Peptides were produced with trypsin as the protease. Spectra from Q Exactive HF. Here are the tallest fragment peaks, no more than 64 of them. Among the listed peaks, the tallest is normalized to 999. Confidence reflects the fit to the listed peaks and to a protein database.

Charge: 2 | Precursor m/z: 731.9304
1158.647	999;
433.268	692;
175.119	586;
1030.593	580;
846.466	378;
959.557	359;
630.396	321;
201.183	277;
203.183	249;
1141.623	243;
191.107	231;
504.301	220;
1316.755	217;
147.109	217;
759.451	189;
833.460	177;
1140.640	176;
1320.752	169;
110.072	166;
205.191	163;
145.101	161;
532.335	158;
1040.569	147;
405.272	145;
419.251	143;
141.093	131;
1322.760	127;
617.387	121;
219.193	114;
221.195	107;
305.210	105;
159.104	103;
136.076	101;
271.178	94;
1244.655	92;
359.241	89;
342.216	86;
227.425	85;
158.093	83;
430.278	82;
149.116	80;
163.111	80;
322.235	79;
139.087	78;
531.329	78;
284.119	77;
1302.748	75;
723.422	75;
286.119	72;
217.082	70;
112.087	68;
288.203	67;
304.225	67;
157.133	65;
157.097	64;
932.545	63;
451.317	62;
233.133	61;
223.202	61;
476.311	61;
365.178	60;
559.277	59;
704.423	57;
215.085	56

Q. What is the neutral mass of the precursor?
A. 1461.846 Da, calculated as (m/z − 1.00728) × 2.

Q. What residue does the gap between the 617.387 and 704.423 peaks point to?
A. Observed 87.036, residue mass 87.032, matched to serine (S).

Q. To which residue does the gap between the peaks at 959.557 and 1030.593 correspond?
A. The difference is 71.036, which corresponds to alanine (A), residue mass 71.037.

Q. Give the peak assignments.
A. y1 175.119 | y2 288.203 | y3 359.241 | y4 430.278 | y5 531.329 | y6 630.396 | y8 846.466 | y9 959.557 | y10 1030.593 | b1 433.268 | b2 504.301 | b3 617.387 | b4 704.423 | b5 833.460 | b6 932.545 | y1-NH3 158.093 | y2-NH3 271.178 | y3-NH3 342.216 | b9-NH3 1158.647 | a1 405.272 | a2 476.311 | precursor-NH3^2+ 723.422 | internal SE 217.082 | Imm-R-NH3 112.087

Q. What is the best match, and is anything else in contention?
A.
1. (itraq8)-QALSEVTAALR [0.99]